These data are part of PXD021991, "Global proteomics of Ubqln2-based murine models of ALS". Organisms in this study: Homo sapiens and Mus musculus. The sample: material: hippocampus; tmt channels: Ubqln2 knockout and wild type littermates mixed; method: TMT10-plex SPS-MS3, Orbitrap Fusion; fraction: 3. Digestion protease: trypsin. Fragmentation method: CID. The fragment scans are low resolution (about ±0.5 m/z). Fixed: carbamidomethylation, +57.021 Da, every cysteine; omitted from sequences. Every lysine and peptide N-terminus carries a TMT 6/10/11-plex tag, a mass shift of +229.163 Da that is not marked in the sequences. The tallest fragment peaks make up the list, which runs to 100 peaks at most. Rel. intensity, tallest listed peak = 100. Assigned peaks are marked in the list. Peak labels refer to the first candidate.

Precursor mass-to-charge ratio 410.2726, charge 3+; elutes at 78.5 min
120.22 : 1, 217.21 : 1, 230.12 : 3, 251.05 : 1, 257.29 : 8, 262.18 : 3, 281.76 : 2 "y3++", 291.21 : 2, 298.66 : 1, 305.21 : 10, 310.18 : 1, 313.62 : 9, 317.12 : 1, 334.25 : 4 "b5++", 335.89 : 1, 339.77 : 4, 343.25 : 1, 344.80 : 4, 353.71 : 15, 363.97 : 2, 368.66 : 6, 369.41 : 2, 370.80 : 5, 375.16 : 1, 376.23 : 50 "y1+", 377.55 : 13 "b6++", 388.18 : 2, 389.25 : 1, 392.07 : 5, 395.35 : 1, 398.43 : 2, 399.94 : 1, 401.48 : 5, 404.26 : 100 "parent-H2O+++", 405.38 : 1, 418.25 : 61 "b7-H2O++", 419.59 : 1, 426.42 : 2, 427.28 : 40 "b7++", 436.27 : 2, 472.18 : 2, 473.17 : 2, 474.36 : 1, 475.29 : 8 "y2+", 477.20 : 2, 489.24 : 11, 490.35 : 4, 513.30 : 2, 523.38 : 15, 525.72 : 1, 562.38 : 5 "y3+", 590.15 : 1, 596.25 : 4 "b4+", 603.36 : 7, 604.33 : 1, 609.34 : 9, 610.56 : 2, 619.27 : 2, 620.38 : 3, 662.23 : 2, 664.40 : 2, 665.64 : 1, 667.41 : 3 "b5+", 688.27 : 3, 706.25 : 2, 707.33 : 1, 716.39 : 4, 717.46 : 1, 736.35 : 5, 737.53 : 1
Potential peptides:
1. VPVAASVK [98%]
Modifications: only the fixed ones
Formula: C51[13C]8H103N11[15N]2O14
Explained intensity: 60%
From protein: Rap guanine nucleotide exchange factor 4 (Rapgef4, Q9EQZ6)
Observed mass: 1227.796 Da
Order not fixed by the main ion series: V1-A4